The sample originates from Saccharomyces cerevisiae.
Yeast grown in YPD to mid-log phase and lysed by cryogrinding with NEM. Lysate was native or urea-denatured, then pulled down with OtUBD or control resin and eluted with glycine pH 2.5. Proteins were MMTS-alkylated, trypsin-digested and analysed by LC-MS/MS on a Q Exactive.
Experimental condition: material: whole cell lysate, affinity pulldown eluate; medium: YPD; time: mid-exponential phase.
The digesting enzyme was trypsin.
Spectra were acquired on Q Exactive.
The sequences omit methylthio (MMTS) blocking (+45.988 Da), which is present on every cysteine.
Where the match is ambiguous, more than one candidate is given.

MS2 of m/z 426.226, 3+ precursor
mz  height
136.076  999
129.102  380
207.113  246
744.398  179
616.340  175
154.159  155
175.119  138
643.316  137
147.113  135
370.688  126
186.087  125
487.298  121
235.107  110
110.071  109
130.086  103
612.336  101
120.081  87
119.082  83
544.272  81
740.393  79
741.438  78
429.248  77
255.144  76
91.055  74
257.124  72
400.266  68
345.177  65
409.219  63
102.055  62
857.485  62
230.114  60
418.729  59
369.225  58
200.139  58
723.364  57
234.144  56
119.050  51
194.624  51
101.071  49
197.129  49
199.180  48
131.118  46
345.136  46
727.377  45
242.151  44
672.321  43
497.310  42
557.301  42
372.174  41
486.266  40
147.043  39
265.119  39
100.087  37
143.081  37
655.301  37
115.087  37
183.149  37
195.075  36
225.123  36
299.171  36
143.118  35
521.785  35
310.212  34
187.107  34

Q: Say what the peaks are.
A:
y1: 175.119
y3: 400.266
y4: 487.298
y5: 616.340
y6: 744.398
y7: 857.485
y7 2+: 429.248
y8 2+: 486.266
y9 2+: 521.785
y10 2+: 557.301
b2: 235.107
y6-NH3: 727.377
b6-H2O: 643.316
a2: 207.113
int(AA-CO): 115.087
int(AA): 143.081
int(AN): 186.087
int(LQ): 242.151
int(AAN): 257.124
int(ANL): 299.171
imm Q: 101.071
imm E: 102.055
imm Y: 136.076

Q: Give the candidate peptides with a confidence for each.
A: YAANLQESPKR [99%]

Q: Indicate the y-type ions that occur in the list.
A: y1, y3, y4, y5, y6, y7, y8, y9 and y10.

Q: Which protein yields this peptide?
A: Chitin synthase 2 (CHS2, P14180), residues 93 to 103.